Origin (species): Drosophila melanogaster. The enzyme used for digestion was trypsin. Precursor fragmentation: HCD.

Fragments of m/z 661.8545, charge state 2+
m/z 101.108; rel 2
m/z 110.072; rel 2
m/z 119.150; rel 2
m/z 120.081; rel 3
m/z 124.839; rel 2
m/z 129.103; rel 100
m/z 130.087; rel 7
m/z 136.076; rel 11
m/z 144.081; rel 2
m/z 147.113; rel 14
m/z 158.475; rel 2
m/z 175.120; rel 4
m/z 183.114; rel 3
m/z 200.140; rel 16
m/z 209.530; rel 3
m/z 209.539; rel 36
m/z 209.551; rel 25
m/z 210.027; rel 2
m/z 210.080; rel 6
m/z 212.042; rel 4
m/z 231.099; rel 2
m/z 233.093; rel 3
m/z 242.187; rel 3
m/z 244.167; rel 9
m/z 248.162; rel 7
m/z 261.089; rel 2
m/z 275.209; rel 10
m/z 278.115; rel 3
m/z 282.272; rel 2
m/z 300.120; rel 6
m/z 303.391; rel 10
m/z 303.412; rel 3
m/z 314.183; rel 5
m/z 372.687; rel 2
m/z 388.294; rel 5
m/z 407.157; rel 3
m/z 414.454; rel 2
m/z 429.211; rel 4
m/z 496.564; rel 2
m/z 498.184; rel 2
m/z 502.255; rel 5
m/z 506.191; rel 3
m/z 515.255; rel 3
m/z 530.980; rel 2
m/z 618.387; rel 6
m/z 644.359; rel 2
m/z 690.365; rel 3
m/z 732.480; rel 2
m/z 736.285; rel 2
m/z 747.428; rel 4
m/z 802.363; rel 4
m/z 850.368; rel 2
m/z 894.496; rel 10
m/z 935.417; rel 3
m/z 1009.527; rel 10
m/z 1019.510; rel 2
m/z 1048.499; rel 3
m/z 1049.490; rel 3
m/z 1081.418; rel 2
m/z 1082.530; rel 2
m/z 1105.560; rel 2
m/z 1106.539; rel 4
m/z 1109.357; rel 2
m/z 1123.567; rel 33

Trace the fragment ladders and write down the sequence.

The neutral mass is 1321.694 Da for the 2+ precursor at m/z 661.8545.

Reading from the C-terminal end, the y series starts at water plus a proton (19.018):
y1 147.113: +128.095 = K
y2 275.209: +128.096 = K
y3 388.294: +113.085 = L/I
y5 618.387: +230.093 = a gap (could be E + T, or M + V, in either order)
y6 747.428: +129.041 = E
y7 894.496: +147.068 = F
y8 1009.527: +115.031 = D
y9 1123.567: +114.040 = N
Whole peptide (MH+) minus the last y ion: 199.13 = a gap (could be A + K, in either order)

Start at 1.007 (a proton) and follow the b series from the N-terminus:
b2 200.140: +199.133 = a gap (could be A + K, in either order)
b3 314.183: +114.043 = N
b4 429.211: +115.028 = D
b ion 935.417: +506.206 = a gap that this step does not resolve
b ion 1048.499: +113.082 = L/I
The gap from the last b ion to the whole peptide (MH+, less water) is 256.19, which corresponds to tentatively K + K

So far the sequence reads [gap 199.133]NDFE[gap 230.093]LKK, with masses in place of the unread parts. L = Leu or Ile.

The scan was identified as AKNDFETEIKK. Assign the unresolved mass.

199.133 Da is AK, whose residues add up to 199.132.
230.093 Da is TE, whose residues add up to 230.090.
Total: 1321.688 Da calculated, 1321.694 Da from the precursor.

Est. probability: 0.99
Peaks accounted for: K immonium 101.108, F immonium 120.081, y1-18 129.103, y1-17 130.087, y1 147.113, b2-17 183.114, b2 200.140, y2 275.209, b3 314.183, y3 388.294, b4 429.211, internal NDFE 506.191, y5 618.387, y6 747.428, y7 894.496, b8 935.417, y8 1009.527, b9 1048.499, y9-18 1105.560, y9-17 1106.539, y9 1123.567